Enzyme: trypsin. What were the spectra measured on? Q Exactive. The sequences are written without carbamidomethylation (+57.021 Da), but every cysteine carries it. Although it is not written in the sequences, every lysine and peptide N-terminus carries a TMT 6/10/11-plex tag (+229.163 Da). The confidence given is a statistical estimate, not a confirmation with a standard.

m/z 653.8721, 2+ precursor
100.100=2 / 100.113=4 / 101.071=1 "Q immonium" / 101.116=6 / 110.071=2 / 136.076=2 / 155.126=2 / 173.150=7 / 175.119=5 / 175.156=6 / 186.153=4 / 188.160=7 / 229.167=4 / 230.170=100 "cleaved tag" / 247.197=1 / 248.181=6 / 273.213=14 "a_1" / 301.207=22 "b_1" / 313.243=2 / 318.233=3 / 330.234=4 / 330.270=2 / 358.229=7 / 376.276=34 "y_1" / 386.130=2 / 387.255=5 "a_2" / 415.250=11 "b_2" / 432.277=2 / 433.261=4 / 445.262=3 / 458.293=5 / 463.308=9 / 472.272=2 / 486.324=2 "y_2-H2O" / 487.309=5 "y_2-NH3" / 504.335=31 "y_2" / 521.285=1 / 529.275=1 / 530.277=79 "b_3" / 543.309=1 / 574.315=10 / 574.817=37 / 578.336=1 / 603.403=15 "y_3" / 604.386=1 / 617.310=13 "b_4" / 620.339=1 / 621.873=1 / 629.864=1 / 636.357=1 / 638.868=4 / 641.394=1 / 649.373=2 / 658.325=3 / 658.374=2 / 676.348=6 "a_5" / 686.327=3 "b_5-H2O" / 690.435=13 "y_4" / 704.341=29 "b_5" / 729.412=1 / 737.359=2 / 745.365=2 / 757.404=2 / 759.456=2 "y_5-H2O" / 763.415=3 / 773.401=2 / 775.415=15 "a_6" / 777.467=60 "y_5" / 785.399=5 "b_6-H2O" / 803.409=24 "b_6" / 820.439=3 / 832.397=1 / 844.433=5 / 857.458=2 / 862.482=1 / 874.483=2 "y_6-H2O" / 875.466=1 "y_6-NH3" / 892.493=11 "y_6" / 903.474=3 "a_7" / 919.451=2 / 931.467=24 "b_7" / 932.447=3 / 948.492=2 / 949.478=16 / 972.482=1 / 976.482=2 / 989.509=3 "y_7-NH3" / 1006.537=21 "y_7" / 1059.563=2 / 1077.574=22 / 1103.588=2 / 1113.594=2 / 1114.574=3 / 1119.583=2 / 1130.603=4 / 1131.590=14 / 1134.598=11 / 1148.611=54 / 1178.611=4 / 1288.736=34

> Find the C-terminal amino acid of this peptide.
Lysine (K)

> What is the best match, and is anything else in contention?
ANDSSVQK, probability 0.99

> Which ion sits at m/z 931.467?
Identity of m/z 931.467: b_7 - the first 7 residues (ANDSSVQ), charge 1+.

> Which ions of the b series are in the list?
b1, b2, b3, b4, b5, b6 and b7.

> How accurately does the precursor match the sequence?
The theoretical value, m/z 653.8720, yields a relative error of +0.2 ppm.

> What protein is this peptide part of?
Sensor protein kinase WalK (walK, Q7A305), residues 117 to 124.